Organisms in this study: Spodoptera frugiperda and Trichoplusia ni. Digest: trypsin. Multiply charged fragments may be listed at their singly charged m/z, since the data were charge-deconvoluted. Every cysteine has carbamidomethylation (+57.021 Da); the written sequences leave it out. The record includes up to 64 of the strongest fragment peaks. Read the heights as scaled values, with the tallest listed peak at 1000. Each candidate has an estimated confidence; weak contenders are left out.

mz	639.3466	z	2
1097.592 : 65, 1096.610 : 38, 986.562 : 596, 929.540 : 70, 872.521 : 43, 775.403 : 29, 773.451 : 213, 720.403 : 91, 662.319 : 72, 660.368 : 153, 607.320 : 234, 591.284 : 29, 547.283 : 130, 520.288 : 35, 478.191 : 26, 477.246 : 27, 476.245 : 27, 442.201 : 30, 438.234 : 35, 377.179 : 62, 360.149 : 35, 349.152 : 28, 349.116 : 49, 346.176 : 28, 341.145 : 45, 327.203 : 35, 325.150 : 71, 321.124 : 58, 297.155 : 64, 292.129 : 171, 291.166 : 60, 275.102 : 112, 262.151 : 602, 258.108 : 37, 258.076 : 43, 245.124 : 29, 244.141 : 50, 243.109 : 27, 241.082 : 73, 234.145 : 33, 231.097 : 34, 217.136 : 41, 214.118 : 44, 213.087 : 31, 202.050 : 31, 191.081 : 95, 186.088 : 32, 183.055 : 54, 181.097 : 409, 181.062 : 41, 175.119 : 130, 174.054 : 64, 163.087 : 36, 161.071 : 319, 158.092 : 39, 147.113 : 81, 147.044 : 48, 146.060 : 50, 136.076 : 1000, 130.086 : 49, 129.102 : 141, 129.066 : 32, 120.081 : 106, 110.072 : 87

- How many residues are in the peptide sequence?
  Length: 12 residues.

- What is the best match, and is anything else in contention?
  YQGGVLLAVDSR (99%)

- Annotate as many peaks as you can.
  imm. Y = 136.076, y1-NH3 = 158.092, y1 = 175.119, internal QG = 186.088, internal GGV = 214.118, internal QGG = 243.109, y2-H2O = 244.141, y2-NH3 = 245.124, y2 = 262.151, b2-NH3 = 275.102, b2 = 292.129, internal GGVL = 327.203, b3 = 349.152, y3-NH3 = 360.149, y3 = 377.179, y4 = 476.245, y5 = 547.283, y6 = 660.368, y7 = 773.451, y8 = 872.521, y9 = 929.540, y10 = 986.562, y11-H2O = 1096.610, y11-NH3 = 1097.592

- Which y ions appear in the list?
  y1, y2, y3, y4, y5, y6, y7, y8, y9 and y10.

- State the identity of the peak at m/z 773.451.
  Identity of m/z 773.451: y7 - the last 7 residues (LLAVDSR), charge 1+.

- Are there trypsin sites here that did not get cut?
  Count: 0.

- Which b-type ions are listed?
  b2 and b3.